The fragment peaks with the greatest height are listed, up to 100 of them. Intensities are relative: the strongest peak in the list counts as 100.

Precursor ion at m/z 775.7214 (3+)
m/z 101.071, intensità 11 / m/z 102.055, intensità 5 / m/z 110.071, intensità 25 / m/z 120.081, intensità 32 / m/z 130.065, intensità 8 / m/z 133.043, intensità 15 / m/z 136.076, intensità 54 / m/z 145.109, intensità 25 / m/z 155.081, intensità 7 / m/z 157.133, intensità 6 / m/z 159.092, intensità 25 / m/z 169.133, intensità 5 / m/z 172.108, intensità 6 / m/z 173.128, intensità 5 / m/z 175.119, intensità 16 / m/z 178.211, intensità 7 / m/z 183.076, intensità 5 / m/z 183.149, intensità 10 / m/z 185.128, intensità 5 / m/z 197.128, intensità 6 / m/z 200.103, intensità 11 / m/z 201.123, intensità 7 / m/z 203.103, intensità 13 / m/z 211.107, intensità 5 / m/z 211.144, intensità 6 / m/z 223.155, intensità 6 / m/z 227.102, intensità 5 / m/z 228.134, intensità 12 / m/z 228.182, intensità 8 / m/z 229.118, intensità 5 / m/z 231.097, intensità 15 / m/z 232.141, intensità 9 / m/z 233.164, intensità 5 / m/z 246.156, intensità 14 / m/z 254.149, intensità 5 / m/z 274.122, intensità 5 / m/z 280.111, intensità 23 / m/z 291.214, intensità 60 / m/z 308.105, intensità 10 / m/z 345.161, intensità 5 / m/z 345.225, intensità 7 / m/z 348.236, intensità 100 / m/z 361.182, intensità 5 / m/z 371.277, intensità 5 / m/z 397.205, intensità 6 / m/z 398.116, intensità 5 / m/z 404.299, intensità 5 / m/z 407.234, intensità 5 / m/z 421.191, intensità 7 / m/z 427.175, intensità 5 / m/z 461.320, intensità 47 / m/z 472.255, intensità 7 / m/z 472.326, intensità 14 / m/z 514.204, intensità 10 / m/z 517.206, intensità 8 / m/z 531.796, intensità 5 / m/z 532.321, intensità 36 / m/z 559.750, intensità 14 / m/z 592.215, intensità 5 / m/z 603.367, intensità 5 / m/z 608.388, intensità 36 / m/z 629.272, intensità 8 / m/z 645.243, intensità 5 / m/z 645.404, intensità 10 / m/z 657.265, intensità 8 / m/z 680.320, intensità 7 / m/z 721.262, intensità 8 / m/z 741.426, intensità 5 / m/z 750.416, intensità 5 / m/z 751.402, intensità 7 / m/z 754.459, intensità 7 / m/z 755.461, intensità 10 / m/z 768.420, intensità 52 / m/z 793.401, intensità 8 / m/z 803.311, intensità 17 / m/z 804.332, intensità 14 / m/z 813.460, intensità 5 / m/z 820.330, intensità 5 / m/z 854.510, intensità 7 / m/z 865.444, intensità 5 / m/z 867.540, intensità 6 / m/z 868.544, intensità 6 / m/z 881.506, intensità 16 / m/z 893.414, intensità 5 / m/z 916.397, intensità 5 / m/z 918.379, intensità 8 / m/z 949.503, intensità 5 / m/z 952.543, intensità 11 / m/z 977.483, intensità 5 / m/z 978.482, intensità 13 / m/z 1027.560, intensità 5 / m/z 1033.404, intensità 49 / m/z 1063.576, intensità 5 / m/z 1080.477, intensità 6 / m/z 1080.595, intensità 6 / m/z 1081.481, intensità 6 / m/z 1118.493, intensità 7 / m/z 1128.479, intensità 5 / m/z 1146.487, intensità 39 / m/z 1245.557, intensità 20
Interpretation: TESAMHFNDLVQAIC[Carbamidomethyl]FLGK[iTRAQ4plex]
Certainty: firm, 99%
Bond coverage: 14 of 18 | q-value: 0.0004 | Protein match: Inactive serine protease 54 (Prss54, Q7M756) | Organism: Mus musculus | Order not fixed by the main ion series: T1-E2, S3-H6
Fragment assignments: 291.214 is y1, 348.236 is y2, 461.320 is y3, 608.388 is y4, 768.420 is y5, 881.506 is y6, 952.543 is y7, 1080.595 is y8, 231.097 is b2, 657.265 is b6, 804.332 is b7, 918.379 is b8, 1033.404 is b9, 517.206 is b9^2+, 1146.487 is b10, 1245.557 is b11, 1063.576 is y8-NH3, 1128.479 is b10-H2O, 203.103 is a2, 629.272 is a6, 1118.493 is a10, 157.133 is int. AI-CO, 172.108 is int. QA-CO, 185.128 is int. AI, 200.103 is int. QA, 201.123 is int. DL-CO, 228.134 is int. VQ, 229.118 is int. DL, 274.122 is int. IC[Carbamidomethyl], 280.111 is int. C[Carbamidomethyl]F-CO, 308.105 is int. C[Carbamidomethyl]F, 345.161 is int. AIC[Carbamidomethyl], 421.191 is int. IC[Carbamidomethyl]F, 427.175 is int. SAMH, 514.204 is int. HFND, 101.071 is imm. Q, 102.055 is imm. E, 110.071 is imm. H, 120.081 is imm. F, 133.043 is imm. C(cam), 145.109 is whole tag

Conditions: Taxonomy: Mus musculus. Sample details: material: sperm; itraq mix: Cmtm4 knockout and wild type. The proteins had been digested by trypsin. The data come from Q Exactive.